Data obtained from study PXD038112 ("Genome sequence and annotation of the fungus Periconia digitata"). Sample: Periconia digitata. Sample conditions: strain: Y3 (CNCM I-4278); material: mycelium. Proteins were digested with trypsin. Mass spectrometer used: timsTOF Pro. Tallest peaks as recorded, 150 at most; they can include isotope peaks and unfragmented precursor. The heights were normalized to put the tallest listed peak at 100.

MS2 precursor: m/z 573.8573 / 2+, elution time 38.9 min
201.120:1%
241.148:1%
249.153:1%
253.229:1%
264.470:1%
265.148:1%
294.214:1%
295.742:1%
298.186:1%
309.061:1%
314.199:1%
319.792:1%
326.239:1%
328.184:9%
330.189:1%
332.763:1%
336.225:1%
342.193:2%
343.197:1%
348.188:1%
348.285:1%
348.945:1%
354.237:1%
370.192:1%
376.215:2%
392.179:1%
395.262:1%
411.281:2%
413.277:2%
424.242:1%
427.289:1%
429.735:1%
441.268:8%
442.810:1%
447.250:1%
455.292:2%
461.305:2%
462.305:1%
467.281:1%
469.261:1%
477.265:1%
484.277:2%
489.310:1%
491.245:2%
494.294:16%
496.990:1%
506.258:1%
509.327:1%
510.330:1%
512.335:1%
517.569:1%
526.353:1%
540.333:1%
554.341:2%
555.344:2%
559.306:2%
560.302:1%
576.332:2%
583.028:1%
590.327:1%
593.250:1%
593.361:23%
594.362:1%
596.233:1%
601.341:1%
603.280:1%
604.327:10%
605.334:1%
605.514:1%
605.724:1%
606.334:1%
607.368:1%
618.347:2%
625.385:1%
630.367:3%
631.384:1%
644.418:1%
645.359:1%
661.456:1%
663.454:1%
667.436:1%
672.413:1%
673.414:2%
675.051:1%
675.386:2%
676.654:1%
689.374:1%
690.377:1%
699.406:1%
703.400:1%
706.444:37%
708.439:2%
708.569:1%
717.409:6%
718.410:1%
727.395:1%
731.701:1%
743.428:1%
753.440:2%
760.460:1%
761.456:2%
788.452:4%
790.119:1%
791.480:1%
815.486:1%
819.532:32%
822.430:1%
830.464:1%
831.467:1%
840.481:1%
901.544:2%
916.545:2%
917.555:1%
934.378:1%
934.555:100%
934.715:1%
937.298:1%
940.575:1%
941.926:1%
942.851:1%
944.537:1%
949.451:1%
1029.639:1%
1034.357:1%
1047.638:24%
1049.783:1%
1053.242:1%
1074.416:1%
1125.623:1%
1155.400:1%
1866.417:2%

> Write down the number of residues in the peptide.
The peptide has 10 residues.

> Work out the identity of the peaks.
y4 = 494.294, y5 = 593.361, y6 = 706.444, y7 = 819.532, y8 = 934.555, y9 = 1047.638, b3 = 328.184, b4 = 441.268, y2-17 = 201.120, y4-17 = 477.265, y5-17 = 576.332, y8-18 = 916.545, int. LLV = 326.239, int. YIA = 348.188, y5 iso1 = 594.362, y8-18 iso1 = 917.555

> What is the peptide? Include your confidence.
#1 VLDLLVYIAK: confident

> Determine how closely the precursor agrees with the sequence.
-5.2 ppm, based on a calculated m/z of 573.8603.

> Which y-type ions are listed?
y4, y5, y6, y7, y8 and y9.

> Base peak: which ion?
m/z 934.555 is identified as y8, representing the last 8 residues (DLLVYIAK), charge 1+.